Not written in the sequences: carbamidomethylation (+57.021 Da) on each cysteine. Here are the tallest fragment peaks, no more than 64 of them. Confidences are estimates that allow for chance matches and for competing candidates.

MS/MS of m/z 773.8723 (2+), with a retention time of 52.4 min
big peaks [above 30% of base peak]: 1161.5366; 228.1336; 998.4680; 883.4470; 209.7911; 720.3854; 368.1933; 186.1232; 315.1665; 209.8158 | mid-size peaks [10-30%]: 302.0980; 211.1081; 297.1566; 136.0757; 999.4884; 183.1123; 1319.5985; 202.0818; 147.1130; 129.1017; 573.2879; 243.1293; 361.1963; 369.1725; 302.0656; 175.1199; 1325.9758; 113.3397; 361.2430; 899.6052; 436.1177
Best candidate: LNSAYDYGGSGTTIK - 0.99
Theoretical neutral mass: 1545.7311 Da | Share of listed intensity explained: 67% | Bonds covered: 8 of 14 | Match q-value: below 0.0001 | Protein: LytR family transcriptional regulator (BSQ49_01390, A0A3S6QM85) | Protein positions: 141-155 | Organism: Liquorilactobacillus hordei | Stretches of unproven order: L1-N2, G8-T12, T13-I14
Peaks accounted for: 129.10 = y1-H2O, 136.08 = imm. Y, 147.11 = y1, 202.08 = NS internal, 211.11 = b2-NH3, 228.13 = b2, 297.16 = b3-H2O, 315.17 = b3, 361.24 = y3, 368.19 = b4-H2O, 369.17 = b4-NH3, 720.39 = y8, 883.45 = y9, 998.47 = y10, 1161.54 = y11, 1319.60 = y13

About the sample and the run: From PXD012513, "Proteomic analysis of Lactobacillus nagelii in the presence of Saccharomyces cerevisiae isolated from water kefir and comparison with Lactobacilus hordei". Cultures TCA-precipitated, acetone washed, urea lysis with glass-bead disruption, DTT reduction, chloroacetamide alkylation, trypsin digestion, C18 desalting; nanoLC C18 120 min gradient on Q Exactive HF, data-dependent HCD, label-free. The proteins were cleaved with trypsin. MS instrument: Q Exactive HF | fragmentation: HCD.